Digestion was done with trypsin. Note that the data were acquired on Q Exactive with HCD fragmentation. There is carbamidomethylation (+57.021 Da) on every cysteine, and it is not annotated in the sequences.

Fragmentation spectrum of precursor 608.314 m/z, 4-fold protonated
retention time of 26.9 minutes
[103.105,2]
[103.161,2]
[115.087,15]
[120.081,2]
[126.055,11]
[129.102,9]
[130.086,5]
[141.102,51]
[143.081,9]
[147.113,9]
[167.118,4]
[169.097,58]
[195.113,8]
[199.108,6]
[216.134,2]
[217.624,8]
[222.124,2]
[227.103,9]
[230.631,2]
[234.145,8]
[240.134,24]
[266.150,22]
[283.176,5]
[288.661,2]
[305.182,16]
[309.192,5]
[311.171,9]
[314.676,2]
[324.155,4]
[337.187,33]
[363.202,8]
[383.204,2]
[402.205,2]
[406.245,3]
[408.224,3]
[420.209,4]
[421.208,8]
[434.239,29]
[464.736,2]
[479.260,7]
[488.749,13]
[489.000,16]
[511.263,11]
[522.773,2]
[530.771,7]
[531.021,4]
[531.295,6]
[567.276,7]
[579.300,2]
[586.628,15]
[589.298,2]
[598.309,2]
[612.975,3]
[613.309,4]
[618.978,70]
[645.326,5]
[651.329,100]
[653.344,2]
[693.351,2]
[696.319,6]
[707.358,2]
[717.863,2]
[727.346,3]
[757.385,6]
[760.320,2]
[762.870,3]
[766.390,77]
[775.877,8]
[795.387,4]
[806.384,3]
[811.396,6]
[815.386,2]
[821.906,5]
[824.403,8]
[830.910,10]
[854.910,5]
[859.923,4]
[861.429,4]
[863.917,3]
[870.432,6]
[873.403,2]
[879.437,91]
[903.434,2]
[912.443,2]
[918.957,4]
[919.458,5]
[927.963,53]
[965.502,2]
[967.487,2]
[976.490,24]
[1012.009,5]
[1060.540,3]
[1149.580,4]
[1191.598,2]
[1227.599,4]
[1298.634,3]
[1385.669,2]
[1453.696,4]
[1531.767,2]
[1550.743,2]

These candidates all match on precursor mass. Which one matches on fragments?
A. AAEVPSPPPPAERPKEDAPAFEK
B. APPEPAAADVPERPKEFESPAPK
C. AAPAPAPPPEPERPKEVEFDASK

C
b and y ions that find a matching peak: 2 for A, 5 for B and 28 for C.

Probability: 0.99
Labelled peaks: y17+++ 651.329; y15++ 879.437; y13++ 766.390; y16+++ 618.978; internal AP 169.097; y16++ 927.963; internal AP-CO 141.102; internal APAP 337.187; internal PAPAP 434.239; y17++ 976.490; b3 240.134; internal PAP 266.150; y3 305.182; a2 115.087; y15+++ 586.628; y13+++ 511.263; y14++ 830.910; b4 311.171; y1 147.113; internal PE 227.103; y1-H2O 129.102; b2 143.081; y2 234.145; internal PAPP 363.202; internal PP 195.113; internal PPPE 421.208; b6 479.260; y5 567.276; y13-H2O++ 757.385; y15-H2O++ 870.432; y6 696.319; internal PE-CO 199.108; internal PAPAPP 531.295; y16-NH3++ 919.458; y14-H2O++ 821.906; y18++ 1012.009; a4 283.176; y1-NH3 130.086; y4 420.209; y16-H2O++ 918.957; internal PP-CO 167.118; y7 795.387; internal PPE 324.155; y10 1149.580; y19++ 1060.540; b5 408.224; immonium F 120.081; y13 1531.767; b3-H2O 222.124; y11++ 653.344; y17-H2O++ 967.487; y2-H2O 216.134; internal PAPPPE 589.298; y12++ 717.863; internal PER 383.204; y19+++ 707.358